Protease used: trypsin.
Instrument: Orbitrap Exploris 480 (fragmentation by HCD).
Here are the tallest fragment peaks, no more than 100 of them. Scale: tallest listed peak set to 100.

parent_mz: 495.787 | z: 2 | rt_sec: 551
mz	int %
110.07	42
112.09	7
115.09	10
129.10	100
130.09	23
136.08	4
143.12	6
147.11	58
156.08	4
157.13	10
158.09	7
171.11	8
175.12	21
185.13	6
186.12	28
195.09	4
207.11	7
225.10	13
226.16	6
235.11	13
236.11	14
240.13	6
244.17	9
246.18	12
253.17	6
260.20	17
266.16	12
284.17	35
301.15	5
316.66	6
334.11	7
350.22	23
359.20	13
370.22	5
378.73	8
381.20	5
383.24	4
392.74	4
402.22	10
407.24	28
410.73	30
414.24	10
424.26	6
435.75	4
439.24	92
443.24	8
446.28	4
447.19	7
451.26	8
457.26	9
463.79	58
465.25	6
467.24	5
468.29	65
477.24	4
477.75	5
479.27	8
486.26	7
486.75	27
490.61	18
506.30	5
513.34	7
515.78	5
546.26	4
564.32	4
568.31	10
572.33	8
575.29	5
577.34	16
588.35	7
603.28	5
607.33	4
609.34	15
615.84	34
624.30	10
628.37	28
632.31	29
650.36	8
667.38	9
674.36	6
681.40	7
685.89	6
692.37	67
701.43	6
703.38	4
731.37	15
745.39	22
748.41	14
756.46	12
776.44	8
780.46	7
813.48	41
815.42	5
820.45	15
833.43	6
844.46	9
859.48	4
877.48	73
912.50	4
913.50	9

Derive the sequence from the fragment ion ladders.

With m/z 495.787 and charge 2+, the precursor has a neutral mass of 989.559 Da.

y series (read from the C-terminus; start 19.018, water plus a proton):
y1 147.11: +128.09 = K
y2 246.18: +99.07 = V
y4 506.30: +260.12 = tentatively L/I + M(+15.99), or P + Y, order unknown
y5 577.34: +71.04 = A
y6 692.37: +115.03 = D
y7 820.45: +128.08 = K
y8 877.48: +57.03 = G
From: last y ion; to: whole peptide (MH+); difference: 113.09 = L/I

b ladder from the N-terminus, baseline proton = 1.007:
b2 171.11: +170.10 = tentatively A + V, or G + L/I, order unknown
b4 414.24: +243.13 = tentatively D + K, or R + S, order unknown
b6 632.31: +218.07 = tentatively A + M(+15.99), or M + S, order unknown
b7 745.39: +113.08 = L/I
b8 844.46: +99.07 = V
Whole peptide (MH+, less water) minus the last b ion: 128.10 = K

Given the precursor mass, the b ion at 632.31 and the y ion at 506.30 break bonds that are 147.04 apart: M(+15.99)

For the matched peptide, IGKDAM[Oxidation]IVK, the calculated mass is 989.558 Da. These steps cannot tell L from I.

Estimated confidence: firm
Fragment annotation:
- 129.10: y1-H2O
- 130.09: y1-NH3
- 143.12: a2
- 147.11: y1
- 171.11: b2
- 246.18: y2
- 301.15: internal-GKD
- 316.66: b6++
- 334.11: internal-DAM[Oxidation]
- 378.73: y7-CH4SO++
- 402.22: y7-NH3++
- 407.24: y8-CH4SO++
- 410.73: y7++
- 414.24: b4
- 439.24: y8++
- 447.19: internal-DAM[Oxidation]I
- 463.79: prec-CH4SO++
- 506.30: y4
- 513.34: y5-CH4SO
- 568.31: b6-CH4SO
- 577.34: y5
- 628.37: y6-CH4SO
- 632.31: b6
- 674.36: y6-H2O
- 681.40: b7-CH4SO
- 692.37: y6
- 745.39: b7
- 756.46: y7-CH4SO
- 780.46: b8-CH4SO
- 813.48: y8-CH4SO
- 820.45: y7
- 844.46: b8
- 859.48: y8-H2O
- 877.48: y8